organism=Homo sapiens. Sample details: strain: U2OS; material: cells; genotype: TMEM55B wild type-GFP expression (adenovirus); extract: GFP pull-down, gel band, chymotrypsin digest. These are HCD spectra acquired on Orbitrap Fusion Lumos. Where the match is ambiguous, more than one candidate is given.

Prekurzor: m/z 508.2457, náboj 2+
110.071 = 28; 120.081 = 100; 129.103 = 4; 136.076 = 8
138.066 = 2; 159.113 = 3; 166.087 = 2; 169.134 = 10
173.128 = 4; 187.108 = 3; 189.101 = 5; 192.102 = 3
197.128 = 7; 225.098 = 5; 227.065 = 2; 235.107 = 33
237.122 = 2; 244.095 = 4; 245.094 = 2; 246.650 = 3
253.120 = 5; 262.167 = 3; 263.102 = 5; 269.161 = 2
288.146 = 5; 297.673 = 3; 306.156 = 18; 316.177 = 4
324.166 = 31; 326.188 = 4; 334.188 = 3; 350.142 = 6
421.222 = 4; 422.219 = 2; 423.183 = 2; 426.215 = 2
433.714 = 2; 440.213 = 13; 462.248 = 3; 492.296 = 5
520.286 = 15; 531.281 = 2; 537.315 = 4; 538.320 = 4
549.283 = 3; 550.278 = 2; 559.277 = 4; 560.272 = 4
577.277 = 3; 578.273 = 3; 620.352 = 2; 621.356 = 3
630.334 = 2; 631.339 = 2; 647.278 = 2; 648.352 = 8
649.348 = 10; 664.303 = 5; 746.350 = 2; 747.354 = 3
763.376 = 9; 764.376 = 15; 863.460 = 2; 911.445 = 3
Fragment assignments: y2 = 253.120, b2 = 187.108, b3 = 324.166, b4 = 421.222, b5 = 520.286, b6 = 648.352, b7 = 763.376, y2-H2O = 235.107, b3-H2O = 306.156, b6-H2O = 630.334, b7-NH3 = 746.350, a2 = 159.113, a5 = 492.296, a6 = 620.352, int PV-CO = 169.134, int PV = 197.128, int SH = 225.098, int QN(+0.98) = 244.095, int N(+0.98)F = 263.102, int HPV = 334.188, int PVQN(+0.98) = 440.213, int HPVQ = 462.248, imm(H) = 110.071, imm(F) = 120.081
Hits:
1) VSHPVQN(+0.98)FS: 99%
Explained intensity: 69%
Protein: Type 1 phosphatidylinositol 4,5-bisphosphate 4-phosphatase (PIP4P1, Q86T03)
Residues: 269-277
Neutral mass: 1014.477 Da
Residues whose order the peaks leave open: V1-S2, F8-S9